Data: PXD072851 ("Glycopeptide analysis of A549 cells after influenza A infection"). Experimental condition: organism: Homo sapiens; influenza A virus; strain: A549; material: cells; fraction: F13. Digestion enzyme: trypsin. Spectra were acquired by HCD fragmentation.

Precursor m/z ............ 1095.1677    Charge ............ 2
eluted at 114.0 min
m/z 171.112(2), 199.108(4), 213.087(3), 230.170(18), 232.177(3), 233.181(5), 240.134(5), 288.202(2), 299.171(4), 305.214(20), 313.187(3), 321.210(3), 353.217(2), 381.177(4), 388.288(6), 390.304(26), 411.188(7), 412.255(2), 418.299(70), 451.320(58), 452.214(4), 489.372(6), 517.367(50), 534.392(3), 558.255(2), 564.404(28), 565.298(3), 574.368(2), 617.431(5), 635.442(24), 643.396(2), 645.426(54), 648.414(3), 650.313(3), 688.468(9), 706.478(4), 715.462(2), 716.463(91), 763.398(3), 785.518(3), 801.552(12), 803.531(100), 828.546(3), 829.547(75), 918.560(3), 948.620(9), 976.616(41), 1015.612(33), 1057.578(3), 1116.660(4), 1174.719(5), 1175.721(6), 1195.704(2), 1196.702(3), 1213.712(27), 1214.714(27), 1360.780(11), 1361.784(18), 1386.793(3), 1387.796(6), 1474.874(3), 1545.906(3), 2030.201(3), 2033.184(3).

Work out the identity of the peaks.
451.320 y1, 564.404 y2, 635.442 y3, 706.478 y4, 803.531 y5, 918.560 y6, 1015.612 y7, 1116.660 y8, 1213.712 y9, 1360.780 y10, 418.299 b1, 517.367 b2, 645.426 b3, 716.463 b4, 829.547 b5, 976.616 b6, 1174.719 b8, 1386.793 b10, 688.468 y4-H2O, 1195.704 y9-H2O, 390.304 a1, 489.372 a2, 617.431 a3, 801.552 a5, 948.620 a6, 171.112 int(PT-CO), 199.108 int(PT), 213.087 int(PD), 240.134 int(PAA), 299.171 int(VQA), 313.187 int(QAI), 353.217 int(PAAL), 381.177 int(PDPA), 411.188 int(PTPD), 412.255 int(VQAI), 452.214 int(PDPAA), 565.298 int(PDPAAL), 305.214 whole tag, 1175.721 b8 isotope, 1196.702 y9-H2O isotope, 1214.714 y9 isotope

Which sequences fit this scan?
[TMTpro]-LVQAIFPTPDPAALK[TMTpro] - 0.99